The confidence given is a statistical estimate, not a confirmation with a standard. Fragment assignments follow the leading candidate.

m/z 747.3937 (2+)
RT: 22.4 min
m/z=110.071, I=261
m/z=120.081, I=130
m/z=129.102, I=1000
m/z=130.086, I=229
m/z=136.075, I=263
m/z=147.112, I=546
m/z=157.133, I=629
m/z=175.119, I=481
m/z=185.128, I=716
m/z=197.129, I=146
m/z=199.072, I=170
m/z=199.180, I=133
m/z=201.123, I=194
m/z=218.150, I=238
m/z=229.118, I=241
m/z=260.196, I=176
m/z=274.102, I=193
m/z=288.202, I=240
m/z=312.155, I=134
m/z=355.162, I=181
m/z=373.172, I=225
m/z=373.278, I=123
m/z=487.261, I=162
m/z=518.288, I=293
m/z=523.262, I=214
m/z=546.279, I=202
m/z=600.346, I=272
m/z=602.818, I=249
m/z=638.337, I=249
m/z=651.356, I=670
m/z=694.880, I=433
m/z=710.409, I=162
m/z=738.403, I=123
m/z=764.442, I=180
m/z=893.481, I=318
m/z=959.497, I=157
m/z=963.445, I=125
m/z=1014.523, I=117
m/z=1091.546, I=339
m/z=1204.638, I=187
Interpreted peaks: y(1)-H2O (129.102), y(1)-NH3 (130.086), immonium Y (136.075), y(1) (147.112), a(2) (157.133), b(2) (185.128), y(5) (651.356), y(6) (764.442), y(7) (893.481)
Best candidate: LALDM(+57.02)EINAYRK
Reliability: uncertain, 40%
Neutral mass: 1492.773 Da

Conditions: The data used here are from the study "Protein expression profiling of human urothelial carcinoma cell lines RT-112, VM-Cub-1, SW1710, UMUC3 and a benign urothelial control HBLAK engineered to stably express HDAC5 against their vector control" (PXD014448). The biological material was derived from Homo sapiens. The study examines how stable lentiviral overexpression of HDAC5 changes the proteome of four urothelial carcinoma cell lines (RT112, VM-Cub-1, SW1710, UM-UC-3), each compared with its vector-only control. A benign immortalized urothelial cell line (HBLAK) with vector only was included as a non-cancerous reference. Sample details: strain: HBLAK; material: cultured cells; genotype: empty vector control; health: benign urothelial; medium: CnT-Prime epithelial culture medium. The peptides result from digestion with trypsin. For these measurements the instrument was Q Exactive and fragmentation was done by HCD.